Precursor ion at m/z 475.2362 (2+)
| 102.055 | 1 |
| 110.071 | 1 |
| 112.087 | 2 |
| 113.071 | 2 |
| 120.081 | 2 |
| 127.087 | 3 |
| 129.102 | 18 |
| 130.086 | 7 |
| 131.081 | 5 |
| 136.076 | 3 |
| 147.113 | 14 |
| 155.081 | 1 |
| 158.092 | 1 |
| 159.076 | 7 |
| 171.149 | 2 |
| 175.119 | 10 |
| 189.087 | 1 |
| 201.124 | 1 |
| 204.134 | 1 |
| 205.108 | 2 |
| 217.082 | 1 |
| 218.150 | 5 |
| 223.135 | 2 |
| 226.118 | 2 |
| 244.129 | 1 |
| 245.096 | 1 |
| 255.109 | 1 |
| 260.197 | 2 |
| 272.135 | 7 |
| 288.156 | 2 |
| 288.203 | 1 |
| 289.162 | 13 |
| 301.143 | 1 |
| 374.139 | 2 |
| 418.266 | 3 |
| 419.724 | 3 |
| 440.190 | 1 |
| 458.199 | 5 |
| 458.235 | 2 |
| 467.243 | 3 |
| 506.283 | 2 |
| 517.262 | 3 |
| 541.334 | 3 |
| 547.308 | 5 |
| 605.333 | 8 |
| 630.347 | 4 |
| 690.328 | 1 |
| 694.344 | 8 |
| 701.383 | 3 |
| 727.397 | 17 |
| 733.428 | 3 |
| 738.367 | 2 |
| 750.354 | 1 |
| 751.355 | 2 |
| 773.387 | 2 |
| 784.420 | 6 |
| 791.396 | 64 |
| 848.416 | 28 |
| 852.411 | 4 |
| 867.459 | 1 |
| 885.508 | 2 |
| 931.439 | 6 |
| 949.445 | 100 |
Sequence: TGPM(ox)ESLAK, probability 99%
PTMs: oxidation on M4; Chemical formula: C39H68N10O15S; Mass error: -0.8 ppm; Matched intensity: 47%; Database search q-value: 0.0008; Stretches of unproven order: S6-L7
Annotation:
791.396  y7
848.416  y8
129.102  y1-H2O
727.397  y7-CH4SO
147.113  y1
694.344  y6
130.086  y1-NH3
159.076  b2
784.420  y8-CH4SO
131.081  a2
547.308  y5
218.150  y2
630.347  y6-CH4SO
418.266  y4
773.387  y7-H2O
374.139  internal PM(ox)E
102.055  E immonium
201.124  y2-NH3

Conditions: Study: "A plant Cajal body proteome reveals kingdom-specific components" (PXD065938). The sample was sourced from Nicotiana benthamiana. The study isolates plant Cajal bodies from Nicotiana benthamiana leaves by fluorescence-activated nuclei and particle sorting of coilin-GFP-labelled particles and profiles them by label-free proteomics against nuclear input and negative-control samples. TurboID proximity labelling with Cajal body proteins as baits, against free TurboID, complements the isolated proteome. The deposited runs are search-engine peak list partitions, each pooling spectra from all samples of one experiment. Sample conditions: material: leaf nuclear fractions and isolated Cajal bodies; extract: fluorescence-activated sorted nuclei and particles, crosslink reversed; method: label-free, Orbitrap Exploris 480, top20 HCD; pooled peak list. The sample was digested using trypsin. These are deconvoluted peaks, so an ion of higher charge, the precursor included, can appear at its 1+ m/z.